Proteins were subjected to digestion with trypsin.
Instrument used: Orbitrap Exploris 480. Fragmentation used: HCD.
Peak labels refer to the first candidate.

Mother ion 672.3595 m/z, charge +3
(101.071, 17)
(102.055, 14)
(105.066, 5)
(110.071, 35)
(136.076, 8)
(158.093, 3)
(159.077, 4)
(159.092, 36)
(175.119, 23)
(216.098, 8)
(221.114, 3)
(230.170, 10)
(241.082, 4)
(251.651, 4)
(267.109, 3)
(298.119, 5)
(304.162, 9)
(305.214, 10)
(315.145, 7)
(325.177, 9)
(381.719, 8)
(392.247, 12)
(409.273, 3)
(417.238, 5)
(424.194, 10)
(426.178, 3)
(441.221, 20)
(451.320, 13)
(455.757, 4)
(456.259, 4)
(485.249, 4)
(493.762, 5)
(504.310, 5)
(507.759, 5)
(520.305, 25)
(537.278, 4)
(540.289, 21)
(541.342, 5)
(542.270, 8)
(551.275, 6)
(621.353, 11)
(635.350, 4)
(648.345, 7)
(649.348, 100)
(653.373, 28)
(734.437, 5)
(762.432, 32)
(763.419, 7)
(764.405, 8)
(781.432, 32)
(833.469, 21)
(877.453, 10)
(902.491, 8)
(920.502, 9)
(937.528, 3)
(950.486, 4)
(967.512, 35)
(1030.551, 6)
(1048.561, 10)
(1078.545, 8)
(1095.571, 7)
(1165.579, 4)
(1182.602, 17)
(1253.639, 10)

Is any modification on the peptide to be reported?
Yes. To report: a TMTpro tag on the N-terminus.

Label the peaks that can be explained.
649.348 (b3), 159.092 (imm. W), 110.071 (imm. H), 967.512 (y7), 762.432 (b4), 781.432 (y6), 653.373 (y5), 520.305 (b2), 175.119 (y1), 833.469 (b5), 540.289 (y4), 441.221 (y3), 101.071 (imm. Q), 1182.602 (y9), 102.055 (imm. E), 392.247 (b1), 621.353 (a3), 1253.639 (y10), 424.194 (y3-NH3), 1048.561 (b7), 305.214 (intact tag), 920.502 (b6), 304.162 (y2), 216.098 (SQ internal), 764.405 (y6-NH3), 1078.545 (y8-NH3), 902.491 (b6-H2O), 763.419 (y6-H2O), 315.145 (QW internal), 1095.571 (y8), 1030.551 (b7-H2O), 734.437 (a4), 1165.579 (y9-NH3), 159.077 (AS internal), 950.486 (y7-NH3), 267.109 (HE internal), 158.093 (y1-NH3), 221.114 (y3^2+)

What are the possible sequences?
- [+304.2071]-SQELASQWQLVHER (confidence 0.99)

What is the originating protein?
Centrosome-associated protein CEP250 (Cep250, Q60952), residues 1688 to 1701.

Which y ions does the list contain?
y1, y2, y3, y4, y5, y6, y7, y8, y9 and y10.

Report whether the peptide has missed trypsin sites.
None present.